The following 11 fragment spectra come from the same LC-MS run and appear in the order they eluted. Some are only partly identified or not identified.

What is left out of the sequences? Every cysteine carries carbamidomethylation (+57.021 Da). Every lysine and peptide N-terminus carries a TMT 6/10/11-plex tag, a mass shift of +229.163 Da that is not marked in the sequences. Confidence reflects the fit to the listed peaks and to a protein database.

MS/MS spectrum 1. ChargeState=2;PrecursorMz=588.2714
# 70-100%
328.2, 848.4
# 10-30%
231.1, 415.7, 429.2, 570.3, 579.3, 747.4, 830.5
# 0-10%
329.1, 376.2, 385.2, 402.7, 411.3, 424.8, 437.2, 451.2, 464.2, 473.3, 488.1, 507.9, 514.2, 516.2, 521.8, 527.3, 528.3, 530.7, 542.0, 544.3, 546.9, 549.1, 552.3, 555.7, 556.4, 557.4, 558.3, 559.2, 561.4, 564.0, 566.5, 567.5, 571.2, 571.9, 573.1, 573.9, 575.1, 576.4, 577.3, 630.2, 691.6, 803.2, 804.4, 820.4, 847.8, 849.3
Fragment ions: y2+ = 231.1, y3+ = 328.2, y4+ = 429.2, b2+ = 527.3, b4+ = 747.4, b5+ = 848.4, b6++ = 473.3, b5-H2O+ = 830.5, b5-H2O++ = 415.7, a3+ = 556.4, parent-H2O++ = 579.3, b5+ isotope = 849.3
Peptide: CHGYTPPD
Conf.: high
Chemical formula: C48[13C]4H75N12[15N]O16S; Bond coverage: 4 of 7; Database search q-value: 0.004; Protein: YEATS domain-containing protein 2 (YEATS2, Q9ULM3); Species: Homo sapiens

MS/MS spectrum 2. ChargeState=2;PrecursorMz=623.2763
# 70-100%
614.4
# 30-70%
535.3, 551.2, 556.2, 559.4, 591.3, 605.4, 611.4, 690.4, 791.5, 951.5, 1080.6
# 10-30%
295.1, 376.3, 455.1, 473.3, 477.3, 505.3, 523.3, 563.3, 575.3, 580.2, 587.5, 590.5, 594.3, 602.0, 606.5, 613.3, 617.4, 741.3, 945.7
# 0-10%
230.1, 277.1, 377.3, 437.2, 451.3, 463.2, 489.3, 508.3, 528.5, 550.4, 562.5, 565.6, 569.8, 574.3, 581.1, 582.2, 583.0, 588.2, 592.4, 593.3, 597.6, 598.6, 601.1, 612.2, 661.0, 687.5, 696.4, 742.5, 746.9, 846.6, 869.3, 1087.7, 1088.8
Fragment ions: y2+ = 295.1, y3+ = 455.1, y4+ = 556.2, y6+ = 741.3, y7+ = 869.3, b1+ = 377.3, b2+ = 505.3, b3+ = 562.5, b4+ = 690.4, b5+ = 791.5, b6+ = 951.5, b7+ = 1080.6, y2-H2O+ = 277.1, y3-H2O+ = 437.2, a2+ = 477.3, parent-H2O++ = 614.4, y6+ isotope = 742.5
Peptide: FQGQTCEM[Oxidation]
Conf.: high
Chemical formula: C48[13C]4H81N12[15N]O18S2; Bond coverage: 7 of 7; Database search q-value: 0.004; Protein: Integrin beta-1 (ITGB1, P05556); Species: Homo sapiens

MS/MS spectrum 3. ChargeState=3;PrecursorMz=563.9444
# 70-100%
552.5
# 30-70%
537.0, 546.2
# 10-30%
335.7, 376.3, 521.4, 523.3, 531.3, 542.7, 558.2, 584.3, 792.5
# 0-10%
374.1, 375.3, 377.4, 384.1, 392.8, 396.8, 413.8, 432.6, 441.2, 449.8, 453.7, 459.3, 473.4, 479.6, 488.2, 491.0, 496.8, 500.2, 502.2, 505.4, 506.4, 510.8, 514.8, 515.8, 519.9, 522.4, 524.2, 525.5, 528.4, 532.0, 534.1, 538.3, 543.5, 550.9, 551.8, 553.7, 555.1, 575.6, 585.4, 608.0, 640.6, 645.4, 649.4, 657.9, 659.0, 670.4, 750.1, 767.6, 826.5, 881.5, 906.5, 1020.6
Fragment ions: y1+ = 376.3, y3+ = 670.4, y3++ = 335.7, y4++ = 392.8, y5++ = 449.8, y6++ = 523.3, b2+ = 459.3, b3+ = 645.4, b4+ = 792.5, b4++ = 396.8, b5+ = 906.5, b6+ = 1020.6, b6++ = 510.8, y2-H2O+ = 521.4, y5-NH3+ = 881.5, b2-H2O+ or y5-NH3++ = 441.2, parent-H2O+++ = 558.2, y1+ isotope = 377.4, y2-H2O+ isotope = 522.4
Peptide: QTWM[Oxidation]NNMM[Dioxidation]K
Conf.: low
Other contenders: QTWM[Oxidation]NNM[Dioxidation]MK, very low
Protein: DNA topoisomerase 2-beta (TOP2B, Q02880); Species: Homo sapiens

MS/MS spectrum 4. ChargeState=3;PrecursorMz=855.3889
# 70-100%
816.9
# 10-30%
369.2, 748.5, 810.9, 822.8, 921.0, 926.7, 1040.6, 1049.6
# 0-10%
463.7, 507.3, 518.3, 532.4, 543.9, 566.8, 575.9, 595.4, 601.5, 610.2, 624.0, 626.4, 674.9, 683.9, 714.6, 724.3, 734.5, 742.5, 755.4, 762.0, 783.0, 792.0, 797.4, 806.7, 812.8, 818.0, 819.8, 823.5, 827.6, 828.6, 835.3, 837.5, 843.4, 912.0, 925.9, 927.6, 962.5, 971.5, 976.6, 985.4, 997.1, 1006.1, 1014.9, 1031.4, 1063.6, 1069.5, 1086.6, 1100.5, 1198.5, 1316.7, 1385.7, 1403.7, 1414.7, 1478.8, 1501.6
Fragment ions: y3+ = 369.2, y6+ = 724.3, y9+ = 1069.5, y10+ = 1198.5, y12+ = 1414.7, y13+ = 1501.6, y14++ = 819.8, y17++ = 985.4, b3+ = 595.4, b4+ = 742.5, b6+ = 926.7, b7+ = 1063.6, b7++ = 532.4, b10++ = 683.9, b11++ = 748.5, b12++ = 792.0, b14++ = 921.0, y4-H2O+ = 518.3, y7-H3PO4+ = 755.4, y7-H2O+ = 835.3, y10-H3PO4+ = 1100.5, y12-H3PO4+ = 1316.7, y13-H3PO4+ = 1403.7, y14-H2O++ = 810.9, b5-H2O+ = 837.5, b12-H2O++ = 783.0, b15-H2O++ = 962.5, b16-H2O++ = 1006.1, b17-H3PO4++ = 1049.6, parent-H3PO4+++ = 822.8, b6+ isotope = 927.6
Peptide: LHDFLAHSSEESEETSS[Phospho]PPR
Conf.: fairly high
Other contenders: LHDFLAHSSEESEET[Phospho]SSPPR, very low
Chemical formula: C103[13C]4H164N28[15N]O42P; Bond coverage: 10 of 19; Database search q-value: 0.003; Protein: Transcriptional regulator ATRX (ATRX, P46100); Species: Homo sapiens

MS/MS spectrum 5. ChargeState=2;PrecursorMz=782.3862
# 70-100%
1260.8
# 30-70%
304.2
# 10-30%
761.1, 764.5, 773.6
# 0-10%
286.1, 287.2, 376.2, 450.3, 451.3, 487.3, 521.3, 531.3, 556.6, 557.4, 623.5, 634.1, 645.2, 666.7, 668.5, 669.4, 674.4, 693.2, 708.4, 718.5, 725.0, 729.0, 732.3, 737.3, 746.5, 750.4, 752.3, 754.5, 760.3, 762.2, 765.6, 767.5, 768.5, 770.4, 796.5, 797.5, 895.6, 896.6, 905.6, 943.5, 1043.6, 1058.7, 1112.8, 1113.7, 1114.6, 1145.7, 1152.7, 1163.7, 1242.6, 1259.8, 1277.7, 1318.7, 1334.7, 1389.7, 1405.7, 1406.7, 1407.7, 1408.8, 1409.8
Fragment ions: y2+ = 304.2, y6+ = 797.5, y8+ = 1043.6, y10+ = 1277.7, b2+ = 450.3, b3+ = 521.3, b4+ = 668.5, b5+ = 767.5, b6+ = 895.6, b7+ = 1058.7, b8+ = 1145.7, b9+ = 1260.8, b10+ = 1389.7, b5-NH3+ = 750.4, b9-H2O+ = 1242.6, parent-H2O++ = 773.6, b5+ isotope = 768.5
Peptide: GYAFVQYSN[Deamidated]ER
Conf.: high
Chemical formula: C68[13C]4H103N16[15N]O22; Bond coverage: 10 of 10; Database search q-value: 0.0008; Protein: RNA-binding protein Raly (RALY, Q9UKM9); Species: Homo sapiens

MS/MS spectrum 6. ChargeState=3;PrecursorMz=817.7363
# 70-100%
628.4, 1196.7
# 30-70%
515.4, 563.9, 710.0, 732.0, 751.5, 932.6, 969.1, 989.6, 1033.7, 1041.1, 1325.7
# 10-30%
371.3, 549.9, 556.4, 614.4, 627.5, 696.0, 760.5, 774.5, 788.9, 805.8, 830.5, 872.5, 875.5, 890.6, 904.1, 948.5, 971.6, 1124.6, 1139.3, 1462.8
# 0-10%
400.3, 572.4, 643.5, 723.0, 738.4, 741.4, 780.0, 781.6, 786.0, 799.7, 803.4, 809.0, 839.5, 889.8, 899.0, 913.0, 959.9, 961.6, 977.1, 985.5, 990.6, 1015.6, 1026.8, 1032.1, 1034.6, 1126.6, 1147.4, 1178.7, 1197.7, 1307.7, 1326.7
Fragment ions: y3+ = 371.3, y5+ = 556.4, y6+ = 627.5, y7+ = 774.5, y8+ = 875.5, y9+ = 932.6, y10+ = 1033.7, y11+ = 1196.7, y12+ = 1325.7, y13+ = 1462.8, y13++ = 732.0, y14++ = 781.6, y18++ = 969.1, y19++ = 1026.8, b2+ = 400.3, b3+ = 515.4, b4+ = 572.4, b5+ = 643.5, b6+ = 803.4, b7+ = 890.6, b8+ = 989.6, b9+ = 1126.6, b9++ = 563.9, b10++ = 628.4, b11++ = 710.0, b12++ = 760.5, b13++ = 788.9, b14++ = 839.5, b15++ = 913.0, b16++ = 948.5, b17++ = 977.1, b18++ = 1041.1, b20++ = 1139.3, y10-H2O+ = 1015.6, y11-H2O+ = 1178.7, y12-H2O+ = 1307.7, b7-H2O+ = 872.5, b8-H2O+ = 971.6, b12-H2O++ = 751.5, b13-H2O++ = 780.0, b14-H2O++ = 830.5, b15-H2O++ = 904.1, b18-H2O++ = 1032.1, a8+ = 961.6, b8+ isotope = 990.6, y10+ isotope = 1034.6, y11+ isotope = 1197.7, y12+ isotope = 1326.7
Peptide: GLN[Deamidated]GACSVHEYTGTFAGQPVR
Conf.: high
Chemical formula: C103[13C]4H164N29[15N]O34S; Bond coverage: 18 of 20; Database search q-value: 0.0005; Protein: DNA topoisomerase 3-beta-1 (TOP3B, O95985); Species: Homo sapiens

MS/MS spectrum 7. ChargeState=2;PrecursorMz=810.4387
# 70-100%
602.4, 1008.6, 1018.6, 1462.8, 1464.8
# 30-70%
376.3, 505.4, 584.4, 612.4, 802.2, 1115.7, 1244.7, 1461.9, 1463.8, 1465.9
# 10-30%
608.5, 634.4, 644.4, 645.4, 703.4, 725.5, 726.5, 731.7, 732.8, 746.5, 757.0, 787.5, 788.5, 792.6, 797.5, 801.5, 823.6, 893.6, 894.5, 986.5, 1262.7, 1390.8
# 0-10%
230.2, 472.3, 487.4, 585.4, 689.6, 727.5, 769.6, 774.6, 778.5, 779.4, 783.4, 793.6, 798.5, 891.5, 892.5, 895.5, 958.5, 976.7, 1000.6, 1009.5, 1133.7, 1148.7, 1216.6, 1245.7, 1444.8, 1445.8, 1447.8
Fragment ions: y1+ = 376.3, y2+ = 505.4, y3+ = 602.4, y8+ = 1133.7, b4+ = 703.4, b7+ = 1018.6, b8+ = 1115.7, b9+ = 1244.7, y3-H2O+ = 584.4, b7-H2O+ = 1000.6, a5+ = 774.6, a9+ = 1216.6, b9+ isotope = 1245.7
Peptide: AWSEVTDPEK
Conf.: high
Chemical formula: C67[13C]8H116N14[15N]2O23; Bond coverage: 5 of 9; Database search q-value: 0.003; Protein: Ubiquitin carboxyl-terminal hydrolase 7 (USP7, Q93009); Species: Homo sapiens

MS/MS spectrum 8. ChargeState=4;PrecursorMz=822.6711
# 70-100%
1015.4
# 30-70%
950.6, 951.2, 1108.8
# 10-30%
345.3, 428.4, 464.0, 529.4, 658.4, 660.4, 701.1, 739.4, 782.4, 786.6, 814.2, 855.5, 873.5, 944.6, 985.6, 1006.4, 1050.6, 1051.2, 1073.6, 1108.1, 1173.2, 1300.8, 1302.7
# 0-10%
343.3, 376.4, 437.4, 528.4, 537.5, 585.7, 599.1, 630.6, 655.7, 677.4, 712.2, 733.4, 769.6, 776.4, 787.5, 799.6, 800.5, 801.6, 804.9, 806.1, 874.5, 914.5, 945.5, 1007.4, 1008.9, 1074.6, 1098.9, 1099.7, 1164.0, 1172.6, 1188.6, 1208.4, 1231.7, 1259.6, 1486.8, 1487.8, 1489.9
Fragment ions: y1+ = 376.4, y6+ = 799.6, y9++ = 599.1, y10++ = 655.7, y11++ = 712.2, y16++ = 950.6, y17++ = 1015.4, y17+++ = 677.4, y18++ = 1050.6, y18+++ = 701.1, y19++ = 1108.1, y19+++ = 739.4, y20++ = 1172.6, y21++ = 1208.4, y21+++ = 806.1, b1+ = 343.3, b3+ = 529.4, b4+ = 658.4, b5+ = 786.6, b7+ = 944.6, b8+ = 1073.6, b9+ = 1188.6, b10+ = 1259.6, b6-H2O+ = 855.5, a10+ = 1231.7, b6+ or y14++ = 873.5, b5+ isotope = 787.5, b7+ isotope = 945.5, b8+ isotope = 1074.6
Peptide: IGEEQSAEDAED[Dehydrated]GPPELLFIHGGHTAK
Conf.: medium

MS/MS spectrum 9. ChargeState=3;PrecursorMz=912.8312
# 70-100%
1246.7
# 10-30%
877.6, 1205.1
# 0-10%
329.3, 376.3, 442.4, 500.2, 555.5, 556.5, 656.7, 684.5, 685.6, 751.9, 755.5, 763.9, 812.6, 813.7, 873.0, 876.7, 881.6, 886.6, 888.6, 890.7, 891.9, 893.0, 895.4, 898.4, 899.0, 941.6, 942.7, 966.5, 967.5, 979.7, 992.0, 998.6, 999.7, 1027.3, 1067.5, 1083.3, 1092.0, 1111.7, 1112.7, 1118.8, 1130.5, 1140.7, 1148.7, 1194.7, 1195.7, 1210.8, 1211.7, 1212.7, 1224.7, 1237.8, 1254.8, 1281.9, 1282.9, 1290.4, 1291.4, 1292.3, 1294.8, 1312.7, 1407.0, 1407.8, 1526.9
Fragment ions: no assignments
Peptide: unassigned

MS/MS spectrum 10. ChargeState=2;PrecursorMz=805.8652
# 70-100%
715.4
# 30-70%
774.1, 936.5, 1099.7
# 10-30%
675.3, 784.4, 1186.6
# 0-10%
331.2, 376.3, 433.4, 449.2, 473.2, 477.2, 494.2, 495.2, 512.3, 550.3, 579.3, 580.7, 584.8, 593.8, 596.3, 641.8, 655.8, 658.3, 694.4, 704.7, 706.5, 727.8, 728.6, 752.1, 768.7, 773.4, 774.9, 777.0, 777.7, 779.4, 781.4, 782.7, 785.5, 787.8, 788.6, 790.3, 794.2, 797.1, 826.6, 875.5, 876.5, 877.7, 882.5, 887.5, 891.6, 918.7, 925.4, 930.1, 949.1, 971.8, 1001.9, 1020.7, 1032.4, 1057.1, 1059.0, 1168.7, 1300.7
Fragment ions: y4+ = 512.3, y5+ = 675.3, b2+ = 579.3, b3+ = 694.4, b5+ = 936.5, b6+ = 1099.7, b7+ = 1186.6, b8+ = 1300.7, y4-H2O+ = 494.2, y5-NH3+ = 658.3, parent-H2O++ = 797.1
Peptide: WYDLEYSNEY
Conf.: high
Chemical formula: C73[13C]4H100N13[15N]O24; Bond coverage: 6 of 9; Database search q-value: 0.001; Protein: CCAAT/enhancer-binding protein zeta (CEBPZ, Q03701); Species: Homo sapiens

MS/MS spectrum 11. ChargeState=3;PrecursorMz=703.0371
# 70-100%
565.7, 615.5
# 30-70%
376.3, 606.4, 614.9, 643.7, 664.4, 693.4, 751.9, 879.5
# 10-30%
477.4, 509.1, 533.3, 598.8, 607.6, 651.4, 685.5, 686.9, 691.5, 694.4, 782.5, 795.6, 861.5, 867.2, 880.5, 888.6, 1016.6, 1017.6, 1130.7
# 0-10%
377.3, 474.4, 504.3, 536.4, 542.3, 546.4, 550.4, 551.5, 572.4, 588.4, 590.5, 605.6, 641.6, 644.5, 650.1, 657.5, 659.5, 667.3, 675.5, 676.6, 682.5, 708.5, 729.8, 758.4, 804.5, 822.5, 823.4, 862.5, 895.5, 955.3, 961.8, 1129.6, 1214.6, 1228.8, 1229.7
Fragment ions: y1+ = 376.3, y3+ = 606.4, y4+ = 693.4, y5+ = 822.5, y6+ = 879.5, y8++ = 546.4, y10++ = 675.5, b4+ = 572.4, b5+ = 758.4, b7+ = 1016.6, b7++ = 509.1, b8+ = 1129.6, b8++ = 565.7, b9+ = 1228.8, b9++ = 614.9, b10++ = 643.7, b12++ = 751.9, y2-NH3+ = 474.4, y3-H2O+ = 588.4, y5-H2O+ = 804.5, y6-H2O+ = 861.5, y1+ isotope = 377.3, y4+ isotope = 694.4, y6+ isotope = 880.5
Peptide: TAAVWEEIVGESN[Deamidated]DK
Conf.: fairly high
Chemical formula: C87[13C]8H149N19[15N]2O32; Bond coverage: 9 of 14; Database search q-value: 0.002; Protein: Nucleoporin SEH1 (SEH1L, Q96EE3); Species: Homo sapiens

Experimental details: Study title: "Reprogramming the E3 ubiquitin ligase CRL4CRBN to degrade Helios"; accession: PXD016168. In terms of species, the sample is from Homo sapiens. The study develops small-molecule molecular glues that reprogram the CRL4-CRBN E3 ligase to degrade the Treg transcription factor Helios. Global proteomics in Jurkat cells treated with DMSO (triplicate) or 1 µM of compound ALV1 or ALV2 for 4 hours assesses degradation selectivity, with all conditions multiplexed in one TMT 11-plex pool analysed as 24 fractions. Recorded for this sample: run type: fraction series; strain: Jurkat; material: cells; health: T-cell acute lymphoblastic leukemia cell line; time: 4 hours; tmt channels: vehicle (DMSO) x3, ALV1 1 µM, ALV2 1 µM; fraction: 15. Proteins were proteolysed with trypsin. Run on Orbitrap Fusion Lumos, fragmented with CID. The fragment scans are low resolution (about ±0.5 m/z).